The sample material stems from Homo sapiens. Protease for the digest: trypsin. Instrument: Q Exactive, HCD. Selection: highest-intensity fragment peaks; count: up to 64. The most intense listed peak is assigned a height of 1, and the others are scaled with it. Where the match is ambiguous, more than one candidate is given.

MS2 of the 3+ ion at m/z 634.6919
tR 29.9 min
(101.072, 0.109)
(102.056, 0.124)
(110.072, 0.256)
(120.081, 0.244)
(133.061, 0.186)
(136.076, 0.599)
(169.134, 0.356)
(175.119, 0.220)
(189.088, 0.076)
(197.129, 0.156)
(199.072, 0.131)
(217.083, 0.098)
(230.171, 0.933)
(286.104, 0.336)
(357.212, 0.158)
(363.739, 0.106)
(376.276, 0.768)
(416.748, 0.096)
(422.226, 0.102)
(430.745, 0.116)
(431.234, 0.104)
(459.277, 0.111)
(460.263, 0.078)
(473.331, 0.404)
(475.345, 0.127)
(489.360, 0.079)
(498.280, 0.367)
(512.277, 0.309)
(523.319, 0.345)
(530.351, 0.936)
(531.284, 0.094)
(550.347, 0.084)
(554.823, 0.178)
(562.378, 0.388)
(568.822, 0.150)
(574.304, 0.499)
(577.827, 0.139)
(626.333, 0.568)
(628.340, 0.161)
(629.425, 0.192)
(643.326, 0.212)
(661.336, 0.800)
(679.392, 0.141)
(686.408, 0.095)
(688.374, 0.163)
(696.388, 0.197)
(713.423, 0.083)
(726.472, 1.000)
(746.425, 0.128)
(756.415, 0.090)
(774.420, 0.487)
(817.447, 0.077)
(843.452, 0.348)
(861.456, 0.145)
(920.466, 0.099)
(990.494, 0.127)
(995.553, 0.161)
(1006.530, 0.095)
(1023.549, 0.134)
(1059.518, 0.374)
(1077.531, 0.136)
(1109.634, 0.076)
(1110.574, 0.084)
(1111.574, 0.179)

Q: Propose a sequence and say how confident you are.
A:
  (tmt)-SAADSISESVPVGPK(tmt) (prob. 99%)

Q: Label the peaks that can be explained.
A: {"102.056": "imm. E", "169.134": "VP-CO internal", "189.088": "SE-CO internal", "197.129": "VP internal", "199.072": "SE-H2O internal", "217.083": "SE internal", "230.171": "tag ion", "363.739": "y5++", "376.276": "y1", "459.277": "b3", "473.331": "y2", "530.351": "y3", "574.304": "b4", "629.425": "y4", "643.326": "b5-H2O", "661.336": "b5", "726.472": "y5", "746.425": "a6", "756.415": "b6-H2O", "774.420": "b6", "861.456": "b7", "990.494": "b8", "1059.518": "b9-H2O", "1077.531": "b9"}

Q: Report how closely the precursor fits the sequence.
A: The deviation from the calculated m/z of 634.6910 is +1.4 ppm.

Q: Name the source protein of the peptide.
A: Ubiquitin carboxyl-terminal hydrolase 5 (USP5, P45974), residues 779 to 793.

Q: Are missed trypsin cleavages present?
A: No site was missed.

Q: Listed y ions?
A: y1, y2, y3, y4 and y5.